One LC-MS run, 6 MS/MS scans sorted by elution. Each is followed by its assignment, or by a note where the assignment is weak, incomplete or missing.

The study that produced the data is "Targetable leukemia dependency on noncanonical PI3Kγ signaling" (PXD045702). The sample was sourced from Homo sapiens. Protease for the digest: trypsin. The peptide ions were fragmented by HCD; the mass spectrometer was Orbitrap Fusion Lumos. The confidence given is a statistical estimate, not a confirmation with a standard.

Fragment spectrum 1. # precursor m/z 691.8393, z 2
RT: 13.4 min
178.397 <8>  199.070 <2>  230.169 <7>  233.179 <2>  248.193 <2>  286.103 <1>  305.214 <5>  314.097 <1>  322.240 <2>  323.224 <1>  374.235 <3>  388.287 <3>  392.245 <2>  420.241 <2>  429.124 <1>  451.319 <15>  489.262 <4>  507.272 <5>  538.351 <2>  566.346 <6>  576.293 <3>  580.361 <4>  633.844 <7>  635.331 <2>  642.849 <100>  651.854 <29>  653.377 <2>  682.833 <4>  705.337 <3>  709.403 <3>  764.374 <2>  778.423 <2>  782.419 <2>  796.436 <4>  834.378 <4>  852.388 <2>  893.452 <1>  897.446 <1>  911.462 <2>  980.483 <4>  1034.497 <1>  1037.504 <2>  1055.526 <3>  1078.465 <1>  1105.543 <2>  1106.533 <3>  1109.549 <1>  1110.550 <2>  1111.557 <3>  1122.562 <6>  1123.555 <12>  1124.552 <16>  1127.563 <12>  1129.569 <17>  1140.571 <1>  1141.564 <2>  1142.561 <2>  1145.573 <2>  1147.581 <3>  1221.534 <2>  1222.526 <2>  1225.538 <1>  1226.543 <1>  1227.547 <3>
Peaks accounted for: none
Rank 1: no peptide assigned

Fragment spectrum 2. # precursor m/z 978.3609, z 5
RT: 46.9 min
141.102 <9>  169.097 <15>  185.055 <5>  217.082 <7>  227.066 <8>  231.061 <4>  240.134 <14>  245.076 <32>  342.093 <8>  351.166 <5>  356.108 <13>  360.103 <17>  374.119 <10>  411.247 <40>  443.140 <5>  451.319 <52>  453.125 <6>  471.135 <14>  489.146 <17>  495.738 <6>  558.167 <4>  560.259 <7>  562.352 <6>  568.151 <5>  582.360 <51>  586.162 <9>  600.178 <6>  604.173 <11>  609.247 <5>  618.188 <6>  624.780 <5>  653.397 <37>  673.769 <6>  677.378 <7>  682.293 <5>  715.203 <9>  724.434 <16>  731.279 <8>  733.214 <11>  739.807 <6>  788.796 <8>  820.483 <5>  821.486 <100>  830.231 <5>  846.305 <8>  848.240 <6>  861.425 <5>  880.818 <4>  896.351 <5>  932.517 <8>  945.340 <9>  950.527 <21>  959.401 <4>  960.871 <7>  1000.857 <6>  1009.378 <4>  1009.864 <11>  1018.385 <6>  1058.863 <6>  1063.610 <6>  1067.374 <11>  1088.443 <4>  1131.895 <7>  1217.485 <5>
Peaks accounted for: none
Rank 1: no reliable match

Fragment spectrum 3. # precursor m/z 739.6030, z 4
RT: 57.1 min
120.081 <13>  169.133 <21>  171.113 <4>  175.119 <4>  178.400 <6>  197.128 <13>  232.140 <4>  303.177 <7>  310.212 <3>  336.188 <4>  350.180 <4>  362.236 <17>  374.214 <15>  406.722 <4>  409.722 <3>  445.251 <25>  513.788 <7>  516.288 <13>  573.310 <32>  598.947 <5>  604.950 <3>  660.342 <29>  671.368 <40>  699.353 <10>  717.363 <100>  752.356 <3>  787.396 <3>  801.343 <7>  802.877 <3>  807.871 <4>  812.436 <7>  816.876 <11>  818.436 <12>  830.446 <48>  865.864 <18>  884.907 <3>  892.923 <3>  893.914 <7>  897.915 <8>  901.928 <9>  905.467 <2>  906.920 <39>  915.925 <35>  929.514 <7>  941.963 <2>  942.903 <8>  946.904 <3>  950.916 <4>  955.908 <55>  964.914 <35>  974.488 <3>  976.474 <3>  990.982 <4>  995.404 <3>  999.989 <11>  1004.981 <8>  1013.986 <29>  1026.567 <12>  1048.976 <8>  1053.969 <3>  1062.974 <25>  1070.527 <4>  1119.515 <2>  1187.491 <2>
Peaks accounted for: none
Rank 1: no reliable match

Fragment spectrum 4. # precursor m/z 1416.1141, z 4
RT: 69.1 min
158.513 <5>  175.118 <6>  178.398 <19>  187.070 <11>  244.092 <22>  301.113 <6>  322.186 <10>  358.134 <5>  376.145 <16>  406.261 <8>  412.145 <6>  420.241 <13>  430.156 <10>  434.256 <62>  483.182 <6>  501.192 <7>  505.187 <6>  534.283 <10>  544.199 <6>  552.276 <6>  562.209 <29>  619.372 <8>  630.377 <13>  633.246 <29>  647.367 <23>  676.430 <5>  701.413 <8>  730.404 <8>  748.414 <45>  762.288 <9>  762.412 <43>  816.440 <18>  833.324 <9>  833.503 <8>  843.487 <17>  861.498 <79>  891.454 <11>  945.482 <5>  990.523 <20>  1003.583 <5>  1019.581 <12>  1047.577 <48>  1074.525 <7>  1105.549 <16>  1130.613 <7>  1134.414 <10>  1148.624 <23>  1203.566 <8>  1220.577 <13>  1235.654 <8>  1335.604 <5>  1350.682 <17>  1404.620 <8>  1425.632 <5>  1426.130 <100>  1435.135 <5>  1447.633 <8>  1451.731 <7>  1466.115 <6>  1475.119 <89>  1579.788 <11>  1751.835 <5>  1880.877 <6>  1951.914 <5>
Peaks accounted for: none
Rank 1: no reliable match

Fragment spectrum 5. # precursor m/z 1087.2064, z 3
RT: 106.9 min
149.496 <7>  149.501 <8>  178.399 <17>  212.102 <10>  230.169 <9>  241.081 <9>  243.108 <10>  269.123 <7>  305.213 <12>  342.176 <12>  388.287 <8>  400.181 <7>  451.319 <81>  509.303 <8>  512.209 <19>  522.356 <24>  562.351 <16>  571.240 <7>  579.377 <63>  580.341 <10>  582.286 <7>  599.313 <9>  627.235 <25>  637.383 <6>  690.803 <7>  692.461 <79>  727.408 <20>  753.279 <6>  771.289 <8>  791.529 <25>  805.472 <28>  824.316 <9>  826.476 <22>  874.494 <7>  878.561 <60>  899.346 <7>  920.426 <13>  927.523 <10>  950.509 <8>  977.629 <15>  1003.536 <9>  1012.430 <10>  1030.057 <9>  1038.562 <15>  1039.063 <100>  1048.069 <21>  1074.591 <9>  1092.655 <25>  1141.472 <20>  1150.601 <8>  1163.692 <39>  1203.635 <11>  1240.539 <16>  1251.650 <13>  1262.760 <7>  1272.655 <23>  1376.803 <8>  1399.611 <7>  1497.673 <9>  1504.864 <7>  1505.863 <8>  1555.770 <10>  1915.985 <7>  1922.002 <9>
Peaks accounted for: 451.319 y1; 579.377 y2; 692.461 y3; 791.529 y4; 878.561 y5; 977.629 y6; 1092.655 y7; 1163.692 y8; 1262.760 y9; 1376.803 y10; 1504.864 y11; 562.351 y2-NH3; 241.081 b2-H2O; 212.102 PGG internal; 269.123 PGGG internal; 342.176 VQN internal; 400.181 NVAD internal; 305.213 whole tag; 1505.863 y11 13C
Rank 1: (+42.01)-SEPGGGGGEDGSAGLEVSAVQNVADVSVLQK(+304.21) (0.90)

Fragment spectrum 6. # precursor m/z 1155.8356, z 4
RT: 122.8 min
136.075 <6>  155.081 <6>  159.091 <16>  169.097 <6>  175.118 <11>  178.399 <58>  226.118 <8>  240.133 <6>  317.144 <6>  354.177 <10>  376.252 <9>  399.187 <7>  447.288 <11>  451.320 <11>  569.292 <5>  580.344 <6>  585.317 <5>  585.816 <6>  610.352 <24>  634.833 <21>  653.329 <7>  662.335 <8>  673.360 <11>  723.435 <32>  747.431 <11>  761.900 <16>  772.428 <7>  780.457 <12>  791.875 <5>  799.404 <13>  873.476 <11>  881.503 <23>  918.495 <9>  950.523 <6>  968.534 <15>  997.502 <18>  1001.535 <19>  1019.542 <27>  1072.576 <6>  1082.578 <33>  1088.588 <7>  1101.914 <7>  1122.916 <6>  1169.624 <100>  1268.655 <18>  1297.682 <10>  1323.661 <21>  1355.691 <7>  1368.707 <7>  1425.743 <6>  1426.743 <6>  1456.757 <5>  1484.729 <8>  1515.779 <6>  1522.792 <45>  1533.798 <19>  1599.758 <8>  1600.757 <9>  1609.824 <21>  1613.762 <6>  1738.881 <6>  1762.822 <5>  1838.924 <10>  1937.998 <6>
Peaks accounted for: none
Rank 1: unknown